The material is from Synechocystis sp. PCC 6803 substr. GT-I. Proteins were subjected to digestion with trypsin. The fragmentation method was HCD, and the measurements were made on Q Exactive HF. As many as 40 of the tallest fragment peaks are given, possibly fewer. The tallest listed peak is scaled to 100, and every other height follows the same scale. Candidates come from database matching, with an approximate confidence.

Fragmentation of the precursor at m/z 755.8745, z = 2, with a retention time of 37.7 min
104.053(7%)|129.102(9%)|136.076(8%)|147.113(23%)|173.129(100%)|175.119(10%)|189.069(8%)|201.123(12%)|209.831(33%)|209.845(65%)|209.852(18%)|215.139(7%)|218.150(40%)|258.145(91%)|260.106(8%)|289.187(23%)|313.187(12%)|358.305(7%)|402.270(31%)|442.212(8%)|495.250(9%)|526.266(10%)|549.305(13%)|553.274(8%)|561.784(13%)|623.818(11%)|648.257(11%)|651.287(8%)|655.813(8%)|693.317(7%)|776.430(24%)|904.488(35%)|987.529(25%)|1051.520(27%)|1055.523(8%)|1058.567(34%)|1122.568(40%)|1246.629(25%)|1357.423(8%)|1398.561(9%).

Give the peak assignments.
147.113 is y1+ +K, 218.150 is y2+ +A, 289.187 is y3+ +A, 402.270 is y4+ +L, 549.305 is y5+ +M[Oxidation], 776.430 is y7+ +NL, 904.488 is y8+ +Q, 1051.520 is y9+ +M[Oxidation], 526.266 is y9++, 1122.568 is y10+ +A, 561.784 is y10++, 655.813 is y12++ +GM, 201.123 is b2+ +SI, 258.145 is b3+ +G, 129.102 is y1-H2O+, 987.529 is y9-CH4SO+, 1058.567 is y10-CH4SO+, 553.274 is y10-NH3++, 1246.629 is y12-CH4SO+, 623.818 is y12-CH4SO++, 442.212 is b5-H2O+, 173.129 is a2+, 189.069 is internal GM, 260.106 is internal GMA, 104.053 is imm. M

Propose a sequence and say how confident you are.
SIGMAM[Oxidation]QNLM[Oxidation]LAAK
Estimated confidence: 99%
Could also be: n/a

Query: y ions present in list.
y1, y2, y3, y4, y5, y7, y8, y9, y10 and y12.

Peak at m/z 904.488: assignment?
The peak at m/z 904.488 belongs to y8+, i.e. the last 8 residues (QNLMLAAK), charge 1+.

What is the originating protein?
Protein DrgA (drgA, Q55233), residues 127 to 140.